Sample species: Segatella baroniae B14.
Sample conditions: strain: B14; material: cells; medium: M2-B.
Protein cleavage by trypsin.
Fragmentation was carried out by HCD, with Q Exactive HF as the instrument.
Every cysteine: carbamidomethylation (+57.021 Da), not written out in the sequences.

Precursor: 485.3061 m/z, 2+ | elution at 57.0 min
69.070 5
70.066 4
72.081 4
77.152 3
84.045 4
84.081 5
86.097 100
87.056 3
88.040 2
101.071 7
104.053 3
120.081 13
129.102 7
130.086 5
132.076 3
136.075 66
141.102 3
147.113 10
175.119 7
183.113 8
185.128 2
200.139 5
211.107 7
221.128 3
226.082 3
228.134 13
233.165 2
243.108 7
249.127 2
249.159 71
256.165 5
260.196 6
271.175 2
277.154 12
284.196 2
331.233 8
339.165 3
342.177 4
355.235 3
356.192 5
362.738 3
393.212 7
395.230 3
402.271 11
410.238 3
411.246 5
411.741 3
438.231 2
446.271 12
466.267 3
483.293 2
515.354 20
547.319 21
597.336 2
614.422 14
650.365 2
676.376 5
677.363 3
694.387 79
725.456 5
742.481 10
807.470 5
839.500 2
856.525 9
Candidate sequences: {"INQVLAALK": "confident, 99%"}
Monoisotopic mass: 968.6019 Da
Share of listed intensity explained: 42%
Bonds covered: 8 of 8
Species: Segatella baroniae
Observed mass: 968.598 Da
Stretches of unproven order: none
Peak labels:
mz,ion
147.113,y1
260.196,y2
331.233,y3
402.271,y4
515.354,y5
614.422,y6
742.481,y7
856.525,y8
228.134,b2
356.192,b3
129.102,y1-H2O
130.086,y1-NH3
725.456,y7-NH3
839.500,y8-NH3
211.107,b2-NH3
339.165,b3-NH3
438.231,b4-NH3
200.139,a2
256.165,int(LAA)
284.196,int(VLA)
342.177,int(NQV)
355.235,int(VLAA)
72.081,V immonium
84.045,Q-NH3 immonium
84.081,K-NH3 immonium
86.097,L/I immonium
87.056,N immonium
101.071,Q immonium
Looks chimeric with: YLFTGTIR (2+, m/z 485.77): y1 175.119, b2 277.154, y4 446.271, y5 547.319, y6 694.387, y7 807.470